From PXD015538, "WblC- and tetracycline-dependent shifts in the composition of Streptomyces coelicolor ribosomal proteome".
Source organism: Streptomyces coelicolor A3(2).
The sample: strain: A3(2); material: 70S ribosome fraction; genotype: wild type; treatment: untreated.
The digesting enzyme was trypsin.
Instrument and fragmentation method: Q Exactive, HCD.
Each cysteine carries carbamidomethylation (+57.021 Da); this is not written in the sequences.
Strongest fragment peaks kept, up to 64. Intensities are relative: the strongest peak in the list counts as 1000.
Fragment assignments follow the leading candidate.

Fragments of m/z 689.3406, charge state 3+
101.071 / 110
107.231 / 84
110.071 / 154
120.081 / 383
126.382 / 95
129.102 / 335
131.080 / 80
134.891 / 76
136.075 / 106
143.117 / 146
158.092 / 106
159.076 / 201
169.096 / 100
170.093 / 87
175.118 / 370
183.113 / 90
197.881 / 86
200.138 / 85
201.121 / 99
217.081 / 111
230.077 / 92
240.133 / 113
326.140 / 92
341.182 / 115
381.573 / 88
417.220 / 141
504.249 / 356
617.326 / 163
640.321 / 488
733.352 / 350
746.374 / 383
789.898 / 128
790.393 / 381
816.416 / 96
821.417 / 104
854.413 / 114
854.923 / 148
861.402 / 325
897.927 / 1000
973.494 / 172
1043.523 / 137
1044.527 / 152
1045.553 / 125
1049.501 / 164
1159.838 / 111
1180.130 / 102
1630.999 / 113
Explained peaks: [(175.118, "y1 +R"), (417.220, "y4 +GGQ"), (504.249, "y5 +S"), (746.374, "y7 +EL"), (861.402, "y8 +D"), (640.321, "y11(2+) +RYV"), (733.352, "y13(2+) +AD"), (789.898, "y14(2+) +L"), (854.413, "y15(2+) +E"), (897.927, "y16(2+) +S"), (159.076, "b2 +TG"), (158.092, "y1-NH3"), (341.182, "b4-H2O"), (131.080, "a2"), (183.113, "internal-IS-H2O"), (201.121, "internal-IS"), (217.081, "internal-SE"), (101.071, "immonium Q"), (136.075, "immonium Y")]
Plausible peptides:
* TGISELADRYVDELSGGQR (secure)
Modifications: none; Theoretical neutral mass: 2065.0076 Da; Share of listed intensity explained: 54%; Bond coverage: 11 of 18; Protein: Iron-siderophore uptake system ATP-binding component (SCO1785, Q9S215); Location: 146-164; Organism: Streptomyces coelicolor; Order taken from the database: T1-G2, A7-D8, R9-V11, E13-L14, G16-Q18